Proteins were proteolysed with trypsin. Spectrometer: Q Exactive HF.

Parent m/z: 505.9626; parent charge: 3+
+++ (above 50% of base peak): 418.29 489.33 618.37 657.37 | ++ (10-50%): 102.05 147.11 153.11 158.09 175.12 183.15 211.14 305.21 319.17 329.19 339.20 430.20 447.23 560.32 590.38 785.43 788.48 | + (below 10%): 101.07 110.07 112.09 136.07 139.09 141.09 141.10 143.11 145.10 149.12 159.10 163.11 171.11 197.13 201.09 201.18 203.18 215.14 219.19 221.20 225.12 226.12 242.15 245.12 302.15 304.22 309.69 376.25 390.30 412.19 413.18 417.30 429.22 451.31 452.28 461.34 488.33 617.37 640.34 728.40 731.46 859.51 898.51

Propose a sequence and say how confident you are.
(+304.21)-LAEIGAPIQGSR
Reliability: near certain, 99%
Other possibilities: none

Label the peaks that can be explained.
101.07: Q immonium; 102.05: E immonium; 112.09: R-NH3 immonium; 158.09: y1-NH3; 171.11: int IG; 175.12: y1; 183.15: int PI-CO; 201.09: int AE; 211.14: int PI; 226.12: int GAP; 242.15: int IQ; 245.12: y2-NH3; 302.15: y3-NH3; 319.17: y3; 329.19: y6(2+); 339.20: int PIQ; 390.30: a1; 418.29: b1; 429.22: y4-H2O; 430.20: y4-NH3; 447.23: y4; 461.34: a2; 489.33: b2; 560.32: y5; 590.38: a3; 618.37: b3; 640.34: y6-NH3; 657.37: y6; 728.40: y7; 731.46: b4; 785.43: y8; 788.48: b5; 859.51: b6; 898.51: y9